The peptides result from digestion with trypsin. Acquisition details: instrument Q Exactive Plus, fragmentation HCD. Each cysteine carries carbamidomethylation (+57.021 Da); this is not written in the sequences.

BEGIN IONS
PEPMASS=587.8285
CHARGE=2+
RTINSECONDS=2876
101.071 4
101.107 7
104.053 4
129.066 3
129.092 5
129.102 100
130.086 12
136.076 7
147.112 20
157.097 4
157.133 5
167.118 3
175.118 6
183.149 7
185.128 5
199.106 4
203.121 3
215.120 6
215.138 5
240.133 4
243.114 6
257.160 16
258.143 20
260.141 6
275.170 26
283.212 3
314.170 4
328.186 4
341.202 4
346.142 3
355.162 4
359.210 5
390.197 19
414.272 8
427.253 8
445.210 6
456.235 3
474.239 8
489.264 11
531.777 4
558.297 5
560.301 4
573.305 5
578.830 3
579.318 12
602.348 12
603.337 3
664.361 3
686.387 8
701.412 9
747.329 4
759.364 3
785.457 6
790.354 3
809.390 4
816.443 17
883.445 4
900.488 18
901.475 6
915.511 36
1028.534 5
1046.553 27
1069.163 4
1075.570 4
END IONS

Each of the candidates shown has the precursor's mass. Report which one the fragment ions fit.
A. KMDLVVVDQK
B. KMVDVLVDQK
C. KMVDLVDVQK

KMVDVLVDQK, labeled B. b and y ions with a match: 11 for A, 17 for B and 13 for C.

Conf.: 0.99
Marked peaks:
101.071 → immonium Q
101.107 → a1
104.053 → immonium M
129.102 → y1-H2O
130.086 → y1-NH3
147.112 → y1
243.114 → b2-NH3
257.160 → y2-H2O
258.143 → y2-NH3
260.141 → b2
275.170 → y2
314.170 → internal-VDV
328.186 → internal-DVL
341.202 → b3-H2O
346.142 → internal-MVD
359.210 → b3
390.197 → y3
427.253 → internal-VDVL
445.210 → internal-MVDV
474.239 → b4
489.264 → y4
573.305 → b5
579.318 → parent-NH3++
602.348 → y5
686.387 → b6
701.412 → y6
785.457 → b7
816.443 → y7
900.488 → b8
915.511 → y8
1028.534 → b9
1046.553 → y9